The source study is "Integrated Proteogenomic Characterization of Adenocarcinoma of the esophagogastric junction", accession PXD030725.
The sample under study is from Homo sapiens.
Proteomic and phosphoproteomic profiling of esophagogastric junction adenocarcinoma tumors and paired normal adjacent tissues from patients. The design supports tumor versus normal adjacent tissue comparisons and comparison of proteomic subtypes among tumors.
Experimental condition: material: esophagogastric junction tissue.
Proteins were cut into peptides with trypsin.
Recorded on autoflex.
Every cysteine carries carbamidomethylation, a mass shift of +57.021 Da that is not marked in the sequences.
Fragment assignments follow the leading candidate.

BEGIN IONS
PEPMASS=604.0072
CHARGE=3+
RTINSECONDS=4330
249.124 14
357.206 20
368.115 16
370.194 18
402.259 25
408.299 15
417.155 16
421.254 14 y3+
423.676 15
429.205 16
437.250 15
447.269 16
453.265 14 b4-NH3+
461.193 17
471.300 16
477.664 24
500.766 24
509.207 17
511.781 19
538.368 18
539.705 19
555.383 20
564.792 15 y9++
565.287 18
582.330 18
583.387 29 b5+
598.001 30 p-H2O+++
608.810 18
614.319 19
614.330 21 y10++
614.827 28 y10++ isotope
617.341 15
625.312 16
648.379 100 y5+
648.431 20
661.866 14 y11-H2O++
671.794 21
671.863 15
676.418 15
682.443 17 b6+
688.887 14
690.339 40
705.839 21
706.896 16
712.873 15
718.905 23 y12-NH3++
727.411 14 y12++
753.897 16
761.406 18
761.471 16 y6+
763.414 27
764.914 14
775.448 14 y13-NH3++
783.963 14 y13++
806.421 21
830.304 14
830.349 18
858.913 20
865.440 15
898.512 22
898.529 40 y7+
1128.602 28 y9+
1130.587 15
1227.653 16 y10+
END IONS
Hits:
1. KDILLVN[+0.9840]DHLLNFVR (confidence 0.95)
PTMs: deamidation on N7
Precursor mass error: -8.3 ppm
Matched intensity: 35%
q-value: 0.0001
Protein: Sister chromatid cohesion protein PDS5 homolog B (PDS5B, Q9NTI5)